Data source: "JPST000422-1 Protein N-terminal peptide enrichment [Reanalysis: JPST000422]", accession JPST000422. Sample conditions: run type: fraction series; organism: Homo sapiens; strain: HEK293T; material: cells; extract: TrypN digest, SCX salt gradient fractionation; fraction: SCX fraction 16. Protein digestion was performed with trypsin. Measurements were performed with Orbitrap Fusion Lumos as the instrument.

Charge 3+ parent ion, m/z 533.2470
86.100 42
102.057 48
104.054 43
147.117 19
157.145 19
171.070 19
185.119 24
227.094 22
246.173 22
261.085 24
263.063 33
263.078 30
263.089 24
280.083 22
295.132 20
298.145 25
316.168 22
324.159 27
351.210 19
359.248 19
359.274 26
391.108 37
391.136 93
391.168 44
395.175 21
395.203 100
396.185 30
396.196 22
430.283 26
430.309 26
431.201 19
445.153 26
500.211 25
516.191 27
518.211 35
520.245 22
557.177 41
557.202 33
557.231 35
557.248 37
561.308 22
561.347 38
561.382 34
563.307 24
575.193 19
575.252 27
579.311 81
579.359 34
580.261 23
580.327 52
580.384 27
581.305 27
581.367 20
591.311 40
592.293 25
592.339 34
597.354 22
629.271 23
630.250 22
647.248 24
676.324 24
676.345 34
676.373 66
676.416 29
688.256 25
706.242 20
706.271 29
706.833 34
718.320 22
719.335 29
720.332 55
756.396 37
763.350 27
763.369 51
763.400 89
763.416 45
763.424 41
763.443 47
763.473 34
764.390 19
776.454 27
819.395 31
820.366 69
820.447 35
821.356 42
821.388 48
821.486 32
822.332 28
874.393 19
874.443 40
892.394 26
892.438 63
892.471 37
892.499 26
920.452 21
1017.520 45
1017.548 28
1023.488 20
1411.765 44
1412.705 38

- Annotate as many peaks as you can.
  * 147.12 = y1
* 246.17 = y2
* 359.27 = y3
* 430.31 = y4
* 561.35 = y5
* 676.37 = y6
* 763.40 = y7
* 892.44 = y8
* 1023.49 = y9
* 263.06 = b2
* 391.14 = b3
* 575.19 = b5
* 706.24 = b6
* 874.44 = y8-H2O
* 557.20 = b5-H2O
* 688.26 = b6-H2O
* 316.17 = MAL internal
* 431.20 = DMAL internal
* 102.06 = E immonium
* 104.05 = M immonium

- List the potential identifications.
  DM(+15.99)QPSMESDMALVK
Match confidence: 0.98
Not ruled out: -

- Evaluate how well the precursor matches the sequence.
  That is an error of +22.4 ppm, since the calculated m/z is 533.2351.

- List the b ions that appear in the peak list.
  b2, b3, b5 and b6.

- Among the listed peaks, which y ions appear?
  y1, y2, y3, y4, y5, y6, y7, y8 and y9.

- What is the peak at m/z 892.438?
  The ion observed at m/z 892.438 is y8. It represents the last 8 residues (ESDMALVK), charge 1+.